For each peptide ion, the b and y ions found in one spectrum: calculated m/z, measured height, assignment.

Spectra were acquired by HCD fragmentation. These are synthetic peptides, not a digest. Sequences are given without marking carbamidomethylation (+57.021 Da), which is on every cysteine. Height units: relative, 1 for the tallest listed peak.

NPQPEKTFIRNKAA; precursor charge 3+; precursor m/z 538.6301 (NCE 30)
161.092/0.04 = y_2+
212.103/0.04 = b_2+
340.162/0.15 = b_3+
410.245/0.02 = y_7++
460.769/0.03 = y_8++
524.817/0.06 = y_9++
559.331/0.03 = y_5+
589.338/0.02 = y_10++
606.330/0.01 = b_10++
637.864/1.00 = y_11++
672.415/0.03 = y_6+
701.894/0.05 = y_12++
727.399/0.04 = b_12++
750.420/0.06 = y_13++
819.484/0.04 = y_7+
920.531/0.05 = y_8+
1048.626/0.02 = y_9+

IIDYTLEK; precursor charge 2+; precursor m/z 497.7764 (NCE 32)
147.113/0.05 = y_1+
227.175/0.12 = b_2+
276.155/0.15 = y_2+
342.202/0.02 = b_3+
389.239/0.16 = y_3+
490.287/0.14 = y_4+
606.313/0.02 = b_5+
653.350/0.22 = y_5+
768.377/1.00 = y_6+
881.461/0.40 = y_7+

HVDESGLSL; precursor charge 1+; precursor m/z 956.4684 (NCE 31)
237.135/1.00 = b_2+
352.162/0.43 = b_3+
481.204/0.61 = b_4+
568.236/0.30 = b_5+
625.258/0.45 = b_6+
720.341/0.18 = y_7+
738.342/0.87 = b_7+
825.374/0.59 = b_8+

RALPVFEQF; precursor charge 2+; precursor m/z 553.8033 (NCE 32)
166.086/0.27 = y_1+
219.645/0.03 = b_4++
228.146/0.02 = b_2+
269.179/0.01 = b_5++
294.145/0.13 = y_2+
341.230/0.24 = b_3+
342.713/0.03 = b_6++
407.235/0.02 = b_7++
423.187/0.01 = y_3+
438.282/0.02 = b_4+
537.351/1.00 = b_5+
684.419/0.77 = b_6+
766.377/0.02 = y_6+
813.462/0.58 = b_7+
941.520/0.19 = b_8+